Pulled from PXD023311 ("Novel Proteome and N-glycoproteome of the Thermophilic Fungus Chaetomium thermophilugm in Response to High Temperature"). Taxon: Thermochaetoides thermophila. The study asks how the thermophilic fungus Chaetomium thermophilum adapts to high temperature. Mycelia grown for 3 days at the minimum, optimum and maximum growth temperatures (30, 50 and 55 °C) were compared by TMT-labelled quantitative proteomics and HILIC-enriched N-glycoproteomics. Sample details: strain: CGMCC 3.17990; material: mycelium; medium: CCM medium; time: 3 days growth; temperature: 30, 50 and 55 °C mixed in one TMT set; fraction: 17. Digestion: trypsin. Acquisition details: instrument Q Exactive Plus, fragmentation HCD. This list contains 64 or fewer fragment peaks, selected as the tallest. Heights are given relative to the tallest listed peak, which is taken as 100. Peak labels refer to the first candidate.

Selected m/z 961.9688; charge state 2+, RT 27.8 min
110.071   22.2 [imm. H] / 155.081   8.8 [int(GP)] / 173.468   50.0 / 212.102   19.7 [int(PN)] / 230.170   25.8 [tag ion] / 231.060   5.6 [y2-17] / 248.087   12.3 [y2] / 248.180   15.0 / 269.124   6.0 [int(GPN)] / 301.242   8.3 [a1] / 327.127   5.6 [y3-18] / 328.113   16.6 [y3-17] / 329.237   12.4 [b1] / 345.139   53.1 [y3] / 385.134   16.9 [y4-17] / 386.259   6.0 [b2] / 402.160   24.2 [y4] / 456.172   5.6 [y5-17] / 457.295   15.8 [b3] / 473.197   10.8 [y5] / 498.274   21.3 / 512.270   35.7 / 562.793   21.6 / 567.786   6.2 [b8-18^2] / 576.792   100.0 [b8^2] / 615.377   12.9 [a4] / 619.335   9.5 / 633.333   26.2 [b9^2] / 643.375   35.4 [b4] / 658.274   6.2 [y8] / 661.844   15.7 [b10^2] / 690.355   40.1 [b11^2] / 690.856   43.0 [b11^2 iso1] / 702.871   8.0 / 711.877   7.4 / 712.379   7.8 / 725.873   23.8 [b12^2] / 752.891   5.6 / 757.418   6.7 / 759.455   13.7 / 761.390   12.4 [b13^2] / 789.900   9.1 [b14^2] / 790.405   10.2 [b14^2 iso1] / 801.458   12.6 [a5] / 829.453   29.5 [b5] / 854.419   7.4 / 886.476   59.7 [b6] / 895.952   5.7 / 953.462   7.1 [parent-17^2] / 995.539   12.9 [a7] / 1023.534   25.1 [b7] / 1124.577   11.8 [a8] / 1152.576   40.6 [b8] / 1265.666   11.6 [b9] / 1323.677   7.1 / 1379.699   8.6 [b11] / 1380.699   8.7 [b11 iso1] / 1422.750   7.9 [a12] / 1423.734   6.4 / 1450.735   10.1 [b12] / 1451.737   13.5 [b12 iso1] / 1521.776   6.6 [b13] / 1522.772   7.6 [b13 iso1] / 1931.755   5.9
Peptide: (+229.16)-VGAWWGHEIGGAAGPND (prob. 0.99)
Modified residues: a TMT 6/10/11-plex tag on the N-terminus | Matched intensity: 79% | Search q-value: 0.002 | Measured neutral mass: 1921.923 Da